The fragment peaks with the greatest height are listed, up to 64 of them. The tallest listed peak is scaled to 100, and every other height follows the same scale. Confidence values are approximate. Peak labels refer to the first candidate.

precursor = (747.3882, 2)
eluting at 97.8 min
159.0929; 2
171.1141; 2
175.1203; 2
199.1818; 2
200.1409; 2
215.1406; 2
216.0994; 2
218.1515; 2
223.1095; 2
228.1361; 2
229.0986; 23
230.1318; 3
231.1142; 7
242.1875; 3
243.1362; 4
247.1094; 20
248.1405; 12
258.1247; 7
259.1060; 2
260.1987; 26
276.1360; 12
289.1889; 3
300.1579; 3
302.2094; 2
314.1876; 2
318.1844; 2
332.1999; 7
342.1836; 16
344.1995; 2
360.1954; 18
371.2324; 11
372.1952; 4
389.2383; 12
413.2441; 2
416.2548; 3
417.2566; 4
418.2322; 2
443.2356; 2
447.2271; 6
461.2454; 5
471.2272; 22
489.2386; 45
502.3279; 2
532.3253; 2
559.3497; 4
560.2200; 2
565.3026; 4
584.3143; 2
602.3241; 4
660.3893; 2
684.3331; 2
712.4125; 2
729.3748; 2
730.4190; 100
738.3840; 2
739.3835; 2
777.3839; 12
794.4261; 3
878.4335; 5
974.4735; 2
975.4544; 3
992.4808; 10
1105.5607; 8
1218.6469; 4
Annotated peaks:
- y2, 218.15
- y3, 289.19
- y4, 418.23
- y5, 565.30
- y7, 777.38
- y8, 878.43
- y9, 992.48
- y10, 1105.56
- y11, 1218.65
- b2, 276.14
- y2-H2O, 200.14
- y9-H2O, 974.47
- y9-NH3, 975.45
- b2-H2O, 258.12
- b3-NH3, 372.20
- a2, 248.14
- precursor-H2O(2+), 738.38
Call: QFIINTPDFEAAK
Estimated probability: 99%
Also possible: none
Elemental formula: C69H104N16O21
Calculated mass: 1492.7562 Da
Mass error: +3.8 ppm
Cleavages seen: 9 of 12
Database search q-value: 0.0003
Order not fixed by the main ion series: Q1-F2, P7-D8, A12-K13

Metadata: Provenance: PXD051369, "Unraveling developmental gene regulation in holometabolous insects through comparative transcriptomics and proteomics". Source organism: Bombyx mori. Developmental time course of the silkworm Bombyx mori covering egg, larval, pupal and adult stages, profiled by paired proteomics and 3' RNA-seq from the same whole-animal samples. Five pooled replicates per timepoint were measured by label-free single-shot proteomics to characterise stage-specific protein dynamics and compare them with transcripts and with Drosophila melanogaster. Recorded for this sample: material: whole animal; time: egg, freshly laid (white); stage: egg. Digestion of the proteins employed trypsin. Mass spectrometer: Orbitrap Exploris 480. Fragmentation method: HCD.